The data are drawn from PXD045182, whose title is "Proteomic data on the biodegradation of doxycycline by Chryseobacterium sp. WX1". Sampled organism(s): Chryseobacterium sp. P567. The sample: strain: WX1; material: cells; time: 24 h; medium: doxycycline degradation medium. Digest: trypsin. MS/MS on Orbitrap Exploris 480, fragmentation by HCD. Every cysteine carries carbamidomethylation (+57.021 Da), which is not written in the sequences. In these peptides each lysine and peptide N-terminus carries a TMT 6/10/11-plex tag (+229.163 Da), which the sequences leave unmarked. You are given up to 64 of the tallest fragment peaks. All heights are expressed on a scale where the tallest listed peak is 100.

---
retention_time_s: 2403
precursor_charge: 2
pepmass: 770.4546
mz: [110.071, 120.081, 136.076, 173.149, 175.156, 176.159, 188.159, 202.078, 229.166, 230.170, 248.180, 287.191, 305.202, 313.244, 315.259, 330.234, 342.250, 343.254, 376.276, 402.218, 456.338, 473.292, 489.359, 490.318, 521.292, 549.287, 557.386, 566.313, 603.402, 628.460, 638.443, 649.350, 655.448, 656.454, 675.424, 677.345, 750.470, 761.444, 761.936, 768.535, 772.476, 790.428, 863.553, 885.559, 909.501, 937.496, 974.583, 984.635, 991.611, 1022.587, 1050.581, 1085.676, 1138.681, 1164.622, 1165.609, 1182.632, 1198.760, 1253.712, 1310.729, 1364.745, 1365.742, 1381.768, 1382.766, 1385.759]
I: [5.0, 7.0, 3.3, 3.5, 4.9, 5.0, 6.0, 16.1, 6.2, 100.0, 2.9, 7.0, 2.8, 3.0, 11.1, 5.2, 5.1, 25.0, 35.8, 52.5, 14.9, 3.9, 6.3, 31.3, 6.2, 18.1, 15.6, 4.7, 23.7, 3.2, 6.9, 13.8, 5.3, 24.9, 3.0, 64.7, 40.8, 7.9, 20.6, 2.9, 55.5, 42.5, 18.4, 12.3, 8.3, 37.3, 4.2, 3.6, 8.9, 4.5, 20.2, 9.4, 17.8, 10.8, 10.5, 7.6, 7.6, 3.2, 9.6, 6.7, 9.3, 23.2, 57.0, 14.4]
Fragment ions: 376.276 -> y1, 490.318 -> y2, 603.402 -> y3, 750.470 -> y4, 863.553 -> y5, 991.611 -> y6, 1138.681 -> y7, 1253.712 -> y8, 287.191 -> b1, 402.218 -> b2, 549.287 -> b3, 677.345 -> b4, 790.428 -> b5, 937.496 -> b6, 1050.581 -> b7, 1164.622 -> b8, 473.292 -> y2-NH3, 974.583 -> y6-NH3, 521.292 -> a3, 649.350 -> a4, 909.501 -> a6, 1022.587 -> a7, 761.444 -> precursor-H2O^2+, 761.936 -> precursor-NH3^2+, 120.081 -> F immonium, 230.170 -> whole tag
Assignment: GDFQIFLNK
ID confidence: 0.90
Modifications: only the fixed ones
Formula: C67[13C]8H116N14[15N]2O18
Theoretical neutral mass: 1538.8863 Da
Precursor error: +5.4 ppm
Cleavages seen: 8 of 8
Measured neutral mass: 1538.895 Da